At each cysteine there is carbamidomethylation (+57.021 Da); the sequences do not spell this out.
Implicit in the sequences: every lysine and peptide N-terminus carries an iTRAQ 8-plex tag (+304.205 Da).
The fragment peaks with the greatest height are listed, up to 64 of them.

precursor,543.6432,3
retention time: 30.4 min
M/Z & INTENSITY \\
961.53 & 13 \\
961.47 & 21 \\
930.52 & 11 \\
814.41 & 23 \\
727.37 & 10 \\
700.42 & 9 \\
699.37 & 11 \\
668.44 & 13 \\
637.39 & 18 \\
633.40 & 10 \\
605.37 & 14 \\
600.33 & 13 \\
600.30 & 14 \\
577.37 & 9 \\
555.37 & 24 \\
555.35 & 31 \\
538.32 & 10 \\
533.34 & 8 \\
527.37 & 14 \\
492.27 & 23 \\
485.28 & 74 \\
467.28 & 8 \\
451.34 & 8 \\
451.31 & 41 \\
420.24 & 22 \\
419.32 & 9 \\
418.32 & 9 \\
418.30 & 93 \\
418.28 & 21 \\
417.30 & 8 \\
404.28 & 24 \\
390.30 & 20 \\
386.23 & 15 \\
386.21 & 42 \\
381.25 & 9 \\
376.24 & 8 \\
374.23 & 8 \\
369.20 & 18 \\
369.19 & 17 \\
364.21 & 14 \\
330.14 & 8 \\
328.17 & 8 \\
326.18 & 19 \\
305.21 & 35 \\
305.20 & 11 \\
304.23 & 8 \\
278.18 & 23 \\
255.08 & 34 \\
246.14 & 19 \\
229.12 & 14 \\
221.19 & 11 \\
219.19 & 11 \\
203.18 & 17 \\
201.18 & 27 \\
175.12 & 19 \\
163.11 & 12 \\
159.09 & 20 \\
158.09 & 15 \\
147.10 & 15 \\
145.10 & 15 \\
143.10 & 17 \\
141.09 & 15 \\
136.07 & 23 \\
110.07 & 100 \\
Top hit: IHLFDVDVPGGR, probability 99%
Modified residues: only the fixed ones
Theoretical neutral mass: 1627.8989 Da
Error: +5.4 ppm
Residues the ladder does not order: P9-R12
Fragment annotation: 158.09 [y1-NH3], 278.18 [b2(2+)], 369.19 [y4-NH3], 386.21 [y4], 390.30 [a1], 418.30 [b1], 485.28 [y5], 527.37 [a2], 555.35 [b2], 600.30 [y6], 668.44 [b3], 699.37 [y7], 814.41 [y8], 930.52 [b5], 961.47 [y9]

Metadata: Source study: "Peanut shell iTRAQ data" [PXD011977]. organism=Arachis hypogaea. The sample: run type: fraction series; material: shell; extract: high-pH reversed-phase peptide fraction; itraq channels: mixed treatment conditions. Proteolysis: trypsin. Source instrument: TripleTOF 5600.